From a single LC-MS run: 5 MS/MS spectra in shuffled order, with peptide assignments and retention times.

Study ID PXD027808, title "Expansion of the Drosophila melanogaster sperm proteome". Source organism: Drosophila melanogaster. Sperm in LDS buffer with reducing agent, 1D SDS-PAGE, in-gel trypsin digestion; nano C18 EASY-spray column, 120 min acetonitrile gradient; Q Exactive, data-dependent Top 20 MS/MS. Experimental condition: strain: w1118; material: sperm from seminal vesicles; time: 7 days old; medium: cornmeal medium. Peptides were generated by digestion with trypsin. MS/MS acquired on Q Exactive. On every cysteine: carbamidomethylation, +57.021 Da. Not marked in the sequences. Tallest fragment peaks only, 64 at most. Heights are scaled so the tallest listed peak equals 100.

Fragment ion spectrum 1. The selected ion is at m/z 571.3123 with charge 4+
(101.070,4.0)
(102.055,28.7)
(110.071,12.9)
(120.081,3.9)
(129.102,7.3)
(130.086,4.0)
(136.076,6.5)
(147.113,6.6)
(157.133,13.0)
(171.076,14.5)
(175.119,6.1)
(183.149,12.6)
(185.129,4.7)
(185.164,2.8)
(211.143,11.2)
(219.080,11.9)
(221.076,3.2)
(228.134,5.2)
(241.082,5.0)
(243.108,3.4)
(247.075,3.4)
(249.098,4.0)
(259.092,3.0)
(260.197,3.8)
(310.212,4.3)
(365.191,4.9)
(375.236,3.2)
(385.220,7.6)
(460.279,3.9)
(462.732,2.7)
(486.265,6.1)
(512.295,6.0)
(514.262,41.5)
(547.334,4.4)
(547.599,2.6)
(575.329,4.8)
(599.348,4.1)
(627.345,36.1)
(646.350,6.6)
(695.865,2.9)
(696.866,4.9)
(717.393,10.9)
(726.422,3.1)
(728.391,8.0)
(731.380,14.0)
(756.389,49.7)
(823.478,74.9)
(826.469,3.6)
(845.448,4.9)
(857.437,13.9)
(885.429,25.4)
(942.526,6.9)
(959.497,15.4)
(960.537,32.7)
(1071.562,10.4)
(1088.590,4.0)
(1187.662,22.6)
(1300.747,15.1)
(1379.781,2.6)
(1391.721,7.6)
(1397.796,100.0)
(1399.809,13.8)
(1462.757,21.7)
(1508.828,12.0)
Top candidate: RVEELEEPLVQHPTLHISR (prob. 99%)
Fragment annotation:
(101.070,4.0) (imm Q)
(102.055,28.7) (imm E)
(110.071,12.9) (imm H)
(120.081,3.9) (b2-NH3++)
(129.102,7.3) (?)
(130.086,4.0) (?)
(136.076,6.5) (?)
(147.113,6.6) (?)
(157.133,13.0) (?)
(171.076,14.5) (?)
(175.119,6.1) (y1+)
(183.149,12.6) (internal PL-CO)
(185.129,4.7) (?)
(185.164,2.8) (?)
(211.143,11.2) (internal PL)
(219.080,11.9) (?)
(221.076,3.2) (?)
(228.134,5.2) (internal VQ)
(241.082,5.0) (internal EE-H2O)
(243.108,3.4) (?)
(247.075,3.4) (?)
(249.098,4.0) (?)
(259.092,3.0) (internal EE)
(260.197,3.8) (?)
(310.212,4.3) (internal PLV)
(365.191,4.9) (internal VQH)
(375.236,3.2) (y3+)
(385.220,7.6) (b3+)
(460.279,3.9) (?)
(462.732,2.7) (?)
(486.265,6.1) (a4+)
(512.295,6.0) (y4+)
(514.262,41.5) (b4+)
(547.334,4.4) (?)
(547.599,2.6) (?)
(575.329,4.8) (internal PLVQH)
(599.348,4.1) (a5+)
(627.345,36.1) (b5+)
(646.350,6.6) (?)
(695.865,2.9) (?)
(696.866,4.9) (?)
(717.393,10.9) (?)
(726.422,3.1) (y6+)
(728.391,8.0) (a6+)
(731.380,14.0) (?)
(756.389,49.7) (b6+)
(823.478,74.9) (y7+)
(826.469,3.6) (?)
(845.448,4.9) (?)
(857.437,13.9) (a7+)
(885.429,25.4) (b7+)
(942.526,6.9) (y8-H2O+)
(959.497,15.4) (?)
(960.537,32.7) (y8+)
(1071.562,10.4) (y9-NH3+)
(1088.590,4.0) (y9+)
(1187.662,22.6) (y10+)
(1300.747,15.1) (y11+)
(1379.781,2.6) (y12-H2O+)
(1391.721,7.6) (?)
(1397.796,100.0) (y12+)
(1399.809,13.8) (?)
(1462.757,21.7) (?)
(1508.828,12.0) (y13-H2O+)
Further peaks fit a co-eluting peptide: ALNQAWAELK (2+), giving 147.11 -> y1+ | 185.13 -> b2+ | 260.20 -> y2+ | 460.28 -> y4+ | 717.39 -> y6+ | 845.45 -> y7+ | 959.50 -> y8+
Retention time: 61.9 min

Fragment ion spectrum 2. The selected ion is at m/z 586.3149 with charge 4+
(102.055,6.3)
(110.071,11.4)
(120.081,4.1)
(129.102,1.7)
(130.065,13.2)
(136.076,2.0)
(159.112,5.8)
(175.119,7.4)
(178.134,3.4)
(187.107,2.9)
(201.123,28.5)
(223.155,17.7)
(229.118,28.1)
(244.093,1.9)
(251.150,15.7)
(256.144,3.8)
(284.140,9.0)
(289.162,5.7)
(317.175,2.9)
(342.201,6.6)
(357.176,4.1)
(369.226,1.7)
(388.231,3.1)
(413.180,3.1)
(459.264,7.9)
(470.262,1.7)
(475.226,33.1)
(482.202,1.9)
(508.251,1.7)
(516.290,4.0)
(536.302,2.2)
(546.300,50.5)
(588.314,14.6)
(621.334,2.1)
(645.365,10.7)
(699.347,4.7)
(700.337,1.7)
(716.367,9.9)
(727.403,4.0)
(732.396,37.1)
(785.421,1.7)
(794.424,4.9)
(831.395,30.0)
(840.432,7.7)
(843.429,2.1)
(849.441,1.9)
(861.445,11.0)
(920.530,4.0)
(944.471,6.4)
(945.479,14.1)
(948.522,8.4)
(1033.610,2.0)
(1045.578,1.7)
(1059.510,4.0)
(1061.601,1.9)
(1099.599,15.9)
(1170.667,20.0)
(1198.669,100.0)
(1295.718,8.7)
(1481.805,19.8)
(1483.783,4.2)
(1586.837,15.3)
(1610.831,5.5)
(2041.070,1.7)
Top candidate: HIQELPRPGAVPWESVSANVR (prob. 99%)
Fragment annotation:
(102.055,6.3) (imm E)
(110.071,11.4) (imm H)
(120.081,4.1) (?)
(129.102,1.7) (?)
(130.065,13.2) (?)
(136.076,2.0) (?)
(159.112,5.8) (internal SV-CO)
(175.119,7.4) (y1+)
(178.134,3.4) (?)
(187.107,2.9) (internal SV)
(201.123,28.5) (?)
(223.155,17.7) (a2+)
(229.118,28.1) (?)
(244.093,1.9) (?)
(251.150,15.7) (b2+)
(256.144,3.8) (internal PW-CO)
(284.140,9.0) (internal PW)
(289.162,5.7) (?)
(317.175,2.9) (?)
(342.201,6.6) (?)
(357.176,4.1) (?)
(369.226,1.7) (?)
(388.231,3.1) (y3+)
(413.180,3.1) (internal PWE)
(459.264,7.9) (y4+)
(470.262,1.7) (?)
(475.226,33.1) (?)
(482.202,1.9) (?)
(508.251,1.7) (b4+)
(516.290,4.0) (?)
(536.302,2.2) (?)
(546.300,50.5) (y5+)
(588.314,14.6) (?)
(621.334,2.1) (b5+)
(645.365,10.7) (y6+)
(699.347,4.7) (?)
(700.337,1.7) (?)
(716.367,9.9) (?)
(727.403,4.0) (?)
(732.396,37.1) (y7+)
(785.421,1.7) (?)
(794.424,4.9) (?)
(831.395,30.0) (?)
(840.432,7.7) (b15-H2O++)
(843.429,2.1) (y8-H2O+)
(849.441,1.9) (b15++)
(861.445,11.0) (y8+)
(920.530,4.0) (?)
(944.471,6.4) (?)
(945.479,14.1) (?)
(948.522,8.4) (?)
(1033.610,2.0) (?)
(1045.578,1.7) (?)
(1059.510,4.0) (?)
(1061.601,1.9) (?)
(1099.599,15.9) (b10+)
(1170.667,20.0) (a11+)
(1198.669,100.0) (b11+)
(1295.718,8.7) (b12+)
(1481.805,19.8) (b13+)
(1483.783,4.2) (?)
(1586.837,15.3) (?)
(1610.831,5.5) (b14+)
(2041.070,1.7) (?)
Further peaks fit a co-eluting peptide: DLLDQIGEGGR (2+), giving 229.12 -> b2+ | 289.16 -> y3+ | 342.20 -> b3+ | 475.23 -> y5+ | 716.37 -> y7+ | 831.40 -> y8+
Retention time: 68.5 min

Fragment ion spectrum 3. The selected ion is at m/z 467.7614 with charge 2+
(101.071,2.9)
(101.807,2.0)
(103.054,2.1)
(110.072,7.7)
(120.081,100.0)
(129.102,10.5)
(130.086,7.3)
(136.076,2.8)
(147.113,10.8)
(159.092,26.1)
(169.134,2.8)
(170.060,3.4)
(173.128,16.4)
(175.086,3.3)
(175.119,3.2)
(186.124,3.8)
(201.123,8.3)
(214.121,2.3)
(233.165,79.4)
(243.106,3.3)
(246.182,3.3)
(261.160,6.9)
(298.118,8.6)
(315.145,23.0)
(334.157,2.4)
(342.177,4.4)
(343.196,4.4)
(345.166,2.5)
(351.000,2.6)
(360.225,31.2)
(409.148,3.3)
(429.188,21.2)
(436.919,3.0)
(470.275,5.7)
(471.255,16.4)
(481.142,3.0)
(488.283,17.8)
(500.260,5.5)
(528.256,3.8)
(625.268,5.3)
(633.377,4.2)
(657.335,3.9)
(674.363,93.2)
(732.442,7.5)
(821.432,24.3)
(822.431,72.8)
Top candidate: IFWQNVK (prob. 99%)
Fragment annotation:
(101.071,2.9) (imm Q)
(101.807,2.0) (?)
(103.054,2.1) (?)
(110.072,7.7) (?)
(120.081,100.0) (imm F)
(129.102,10.5) (y1-H2O+)
(130.086,7.3) (y1-NH3+)
(136.076,2.8) (?)
(147.113,10.8) (y1+)
(159.092,26.1) (imm W)
(169.134,2.8) (?)
(170.060,3.4) (?)
(173.128,16.4) (?)
(175.086,3.3) (?)
(175.119,3.2) (?)
(186.124,3.8) (internal NV-CO)
(201.123,8.3) (?)
(214.121,2.3) (internal NV)
(233.165,79.4) (a2+)
(243.106,3.3) (?)
(246.182,3.3) (y2+)
(261.160,6.9) (b2+)
(298.118,8.6) (?)
(315.145,23.0) (internal WQ)
(334.157,2.4) (internal FW)
(342.177,4.4) (internal QNV)
(343.196,4.4) (y3-NH3+)
(345.166,2.5) (?)
(351.000,2.6) (?)
(360.225,31.2) (y3+)
(409.148,3.3) (?)
(429.188,21.2) (internal WQN)
(436.919,3.0) (?)
(470.275,5.7) (y4-H2O+)
(471.255,16.4) (y4-NH3+)
(481.142,3.0) (?)
(488.283,17.8) (y4+)
(500.260,5.5) (?)
(528.256,3.8) (internal WQNV)
(625.268,5.3) (?)
(633.377,4.2) (?)
(657.335,3.9) (y5-NH3+)
(674.363,93.2) (y5+)
(732.442,7.5) (?)
(821.432,24.3) (y6+)
(822.431,72.8) (?)
Retention time: 60.2 min

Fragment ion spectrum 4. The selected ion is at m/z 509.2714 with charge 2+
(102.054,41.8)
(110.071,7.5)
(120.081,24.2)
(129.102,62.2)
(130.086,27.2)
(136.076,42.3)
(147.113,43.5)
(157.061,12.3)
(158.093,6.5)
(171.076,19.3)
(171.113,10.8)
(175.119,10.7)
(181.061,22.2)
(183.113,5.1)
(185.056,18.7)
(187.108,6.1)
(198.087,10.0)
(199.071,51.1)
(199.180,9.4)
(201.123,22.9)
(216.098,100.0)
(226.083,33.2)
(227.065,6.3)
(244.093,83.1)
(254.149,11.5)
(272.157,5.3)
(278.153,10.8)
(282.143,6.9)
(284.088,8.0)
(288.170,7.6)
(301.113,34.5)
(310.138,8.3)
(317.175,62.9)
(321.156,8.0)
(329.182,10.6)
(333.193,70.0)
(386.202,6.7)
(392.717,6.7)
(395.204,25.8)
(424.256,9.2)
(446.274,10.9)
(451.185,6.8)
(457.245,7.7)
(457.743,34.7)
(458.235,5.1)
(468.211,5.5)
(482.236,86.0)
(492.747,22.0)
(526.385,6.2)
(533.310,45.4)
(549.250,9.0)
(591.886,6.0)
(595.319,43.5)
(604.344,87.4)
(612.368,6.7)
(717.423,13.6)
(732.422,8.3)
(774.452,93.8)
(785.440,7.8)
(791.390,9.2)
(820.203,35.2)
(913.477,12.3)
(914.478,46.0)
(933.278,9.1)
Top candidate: NEGIASLWK (prob. 99%)
Fragment annotation:
(102.054,41.8) (imm E)
(110.071,7.5) (?)
(120.081,24.2) (?)
(129.102,62.2) (y1-H2O+)
(130.086,27.2) (y1-NH3+)
(136.076,42.3) (?)
(147.113,43.5) (y1+)
(157.061,12.3) (?)
(158.093,6.5) (?)
(171.076,19.3) (?)
(171.113,10.8) (internal GI)
(175.119,10.7) (?)
(181.061,22.2) (?)
(183.113,5.1) (internal SL-H2O)
(185.056,18.7) (?)
(187.108,6.1) (?)
(198.087,10.0) (?)
(199.071,51.1) (?)
(199.180,9.4) (?)
(201.123,22.9) (internal SL)
(216.098,100.0) (a2+)
(226.083,33.2) (b2-H2O+)
(227.065,6.3) (b2-NH3+)
(244.093,83.1) (b2+)
(254.149,11.5) (?)
(272.157,5.3) (?)
(278.153,10.8) (?)
(282.143,6.9) (?)
(284.088,8.0) (b3-NH3+)
(288.170,7.6) (?)
(301.113,34.5) (b3+)
(310.138,8.3) (?)
(317.175,62.9) (?)
(321.156,8.0) (?)
(329.182,10.6) (internal GIAS)
(333.193,70.0) (y2+)
(386.202,6.7) (?)
(392.717,6.7) (?)
(395.204,25.8) (?)
(424.256,9.2) (?)
(446.274,10.9) (y3+)
(451.185,6.8) (?)
(457.245,7.7) (?)
(457.743,34.7) (?)
(458.235,5.1) (?)
(468.211,5.5) (b5-NH3+)
(482.236,86.0) (?)
(492.747,22.0) (?)
(526.385,6.2) (?)
(533.310,45.4) (y4+)
(549.250,9.0) (?)
(591.886,6.0) (?)
(595.319,43.5) (?)
(604.344,87.4) (y5+)
(612.368,6.7) (?)
(717.423,13.6) (y6+)
(732.422,8.3) (?)
(774.452,93.8) (y7+)
(785.440,7.8) (?)
(791.390,9.2) (?)
(820.203,35.2) (?)
(913.477,12.3) (?)
(914.478,46.0) (?)
(933.278,9.1) (?)
Retention time: 65.4 min

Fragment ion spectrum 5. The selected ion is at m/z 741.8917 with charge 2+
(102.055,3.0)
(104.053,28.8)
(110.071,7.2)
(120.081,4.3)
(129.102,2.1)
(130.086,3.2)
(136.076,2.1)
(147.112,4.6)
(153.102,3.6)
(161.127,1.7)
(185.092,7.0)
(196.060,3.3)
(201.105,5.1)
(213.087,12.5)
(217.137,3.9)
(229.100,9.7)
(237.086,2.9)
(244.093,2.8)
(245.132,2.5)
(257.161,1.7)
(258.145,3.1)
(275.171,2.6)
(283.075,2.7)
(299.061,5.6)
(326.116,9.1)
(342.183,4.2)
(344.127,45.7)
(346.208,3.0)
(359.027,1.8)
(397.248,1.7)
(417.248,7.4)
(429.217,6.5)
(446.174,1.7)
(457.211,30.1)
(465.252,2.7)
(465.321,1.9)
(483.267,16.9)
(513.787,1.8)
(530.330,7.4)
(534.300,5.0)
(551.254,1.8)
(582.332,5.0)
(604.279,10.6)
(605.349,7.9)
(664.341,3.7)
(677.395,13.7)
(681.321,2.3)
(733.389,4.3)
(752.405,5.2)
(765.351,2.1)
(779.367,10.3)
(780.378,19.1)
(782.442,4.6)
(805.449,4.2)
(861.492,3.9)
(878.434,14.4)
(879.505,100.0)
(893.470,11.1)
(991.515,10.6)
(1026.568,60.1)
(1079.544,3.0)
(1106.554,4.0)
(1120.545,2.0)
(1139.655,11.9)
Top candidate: DPMLFPSLVHAQK (prob. 99%)
Fragment annotation:
(102.055,3.0) (?)
(104.053,28.8) (imm M)
(110.071,7.2) (imm H)
(120.081,4.3) (imm F)
(129.102,2.1) (y1-H2O+)
(130.086,3.2) (y1-NH3+)
(136.076,2.1) (?)
(147.112,4.6) (y1+)
(153.102,3.6) (?)
(161.127,1.7) (?)
(185.092,7.0) (a2+)
(196.060,3.3) (?)
(201.105,5.1) (internal PM-CO)
(213.087,12.5) (b2+)
(217.137,3.9) (internal ML-CO)
(229.100,9.7) (internal PM)
(237.086,2.9) (?)
(244.093,2.8) (?)
(245.132,2.5) (internal ML)
(257.161,1.7) (y2-H2O+)
(258.145,3.1) (y2-NH3+)
(275.171,2.6) (y2+)
(283.075,2.7) (?)
(299.061,5.6) (?)
(326.116,9.1) (b3-H2O+)
(342.183,4.2) (internal PML)
(344.127,45.7) (b3+)
(346.208,3.0) (y3+)
(359.027,1.8) (?)
(397.248,1.7) (?)
(417.248,7.4) (?)
(429.217,6.5) (a4+)
(446.174,1.7) (?)
(457.211,30.1) (b4+)
(465.252,2.7) (?)
(465.321,1.9) (?)
(483.267,16.9) (y4+)
(513.787,1.8) (y9++)
(530.330,7.4) (?)
(534.300,5.0) (internal PSLVH)
(551.254,1.8) (?)
(582.332,5.0) (y5+)
(604.279,10.6) (b5+)
(605.349,7.9) (?)
(664.341,3.7) (?)
(677.395,13.7) (?)
(681.321,2.3) (?)
(733.389,4.3) (?)
(752.405,5.2) (?)
(765.351,2.1) (?)
(779.367,10.3) (?)
(780.378,19.1) (?)
(782.442,4.6) (?)
(805.449,4.2) (?)
(861.492,3.9) (y8-H2O+)
(878.434,14.4) (?)
(879.505,100.0) (y8+)
(893.470,11.1) (?)
(991.515,10.6) (?)
(1026.568,60.1) (y9+)
(1079.544,3.0) (?)
(1106.554,4.0) (?)
(1120.545,2.0) (?)
(1139.655,11.9) (y10+)
Retention time: 70.5 min